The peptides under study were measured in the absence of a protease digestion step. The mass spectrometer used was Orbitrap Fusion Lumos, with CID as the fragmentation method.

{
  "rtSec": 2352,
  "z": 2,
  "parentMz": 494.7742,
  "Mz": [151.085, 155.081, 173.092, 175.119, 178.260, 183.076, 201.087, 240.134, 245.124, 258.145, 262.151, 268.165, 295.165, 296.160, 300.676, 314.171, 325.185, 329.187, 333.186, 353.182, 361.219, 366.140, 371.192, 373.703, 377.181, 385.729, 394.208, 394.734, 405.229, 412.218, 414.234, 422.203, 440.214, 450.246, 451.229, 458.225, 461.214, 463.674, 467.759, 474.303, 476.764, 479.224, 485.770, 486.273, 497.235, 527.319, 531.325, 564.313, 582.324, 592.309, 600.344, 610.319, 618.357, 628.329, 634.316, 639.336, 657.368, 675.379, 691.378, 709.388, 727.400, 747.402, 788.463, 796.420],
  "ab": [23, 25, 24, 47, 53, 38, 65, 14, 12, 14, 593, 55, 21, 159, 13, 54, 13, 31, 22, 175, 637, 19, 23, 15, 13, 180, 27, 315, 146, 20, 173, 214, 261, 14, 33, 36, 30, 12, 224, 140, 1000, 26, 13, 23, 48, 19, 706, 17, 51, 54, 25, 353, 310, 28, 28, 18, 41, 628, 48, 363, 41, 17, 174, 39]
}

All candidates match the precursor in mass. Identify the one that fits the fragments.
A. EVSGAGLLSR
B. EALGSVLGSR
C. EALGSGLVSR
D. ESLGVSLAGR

C, EALGSGLVSR. Series b and y, matched ions: 3 for A, 12 for B, 15 for C and 1 for D.

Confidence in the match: high
Explained peaks: 531.325 (y5); 361.219 (y3); 675.379 (y7); 262.151 (y2); 709.388 (b8-H2O); 610.319 (b7-H2O); 394.734 (y8^2); 618.357 (y6); 440.214 (b5-H2O); 385.729 (y8-H2O^2); 353.182 (b4-H2O); 788.463 (y8); 296.160 (b3-H2O); 474.303 (y4); 201.087 (b2); 314.171 (b3); 497.235 (b6-H2O); 175.119 (y1); 727.400 (b8); 657.368 (y7-H2O); 796.420 (b9-H2O); 183.076 (b2-H2O); 458.225 (b5); 329.187 (y7-H2O^2); 628.329 (b7); 600.344 (y6-H2O); 173.092 (a2); 371.192 (b4); 240.134 (LGS-H2O internal); 258.145 (LGS internal); 485.770 (precursor-H2O^2); 300.676 (y6-H2O^2); 245.124 (y2-NH3)